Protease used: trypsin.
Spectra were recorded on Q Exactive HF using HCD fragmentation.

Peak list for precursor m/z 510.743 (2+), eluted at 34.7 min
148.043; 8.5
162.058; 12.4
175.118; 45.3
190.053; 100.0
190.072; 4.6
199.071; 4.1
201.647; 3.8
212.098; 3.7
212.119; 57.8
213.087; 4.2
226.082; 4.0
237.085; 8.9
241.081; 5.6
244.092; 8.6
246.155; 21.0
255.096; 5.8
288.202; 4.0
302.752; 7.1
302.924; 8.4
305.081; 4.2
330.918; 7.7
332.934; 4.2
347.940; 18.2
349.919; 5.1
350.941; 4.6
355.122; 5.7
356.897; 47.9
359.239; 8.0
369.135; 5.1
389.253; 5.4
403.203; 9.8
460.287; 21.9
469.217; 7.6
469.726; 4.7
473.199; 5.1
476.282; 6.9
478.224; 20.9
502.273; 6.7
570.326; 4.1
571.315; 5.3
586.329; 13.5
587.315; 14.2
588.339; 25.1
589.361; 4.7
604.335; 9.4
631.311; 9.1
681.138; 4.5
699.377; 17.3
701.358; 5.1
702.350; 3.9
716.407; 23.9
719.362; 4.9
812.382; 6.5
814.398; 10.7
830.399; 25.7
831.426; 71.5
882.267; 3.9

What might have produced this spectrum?
(+42.01)-M(+15.99)DQQTIAR
Certainty: almost certain

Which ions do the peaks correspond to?
* 162.058 = a1+
* 175.118 = y1+
* 190.053 = b1+
* 241.081 = b2-CH4SO+
* 244.092 = internal-DQ
* 246.155 = y2+
* 305.081 = b2+
* 359.239 = y3+
* 460.287 = y4+
* 473.199 = internal-DQQT
* 571.315 = y5-NH3+
* 588.339 = y5+
* 699.377 = y6-NH3+
* 716.407 = y6+
* 814.398 = y7-NH3+
* 831.426 = y7+

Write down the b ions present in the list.
b1 and b2.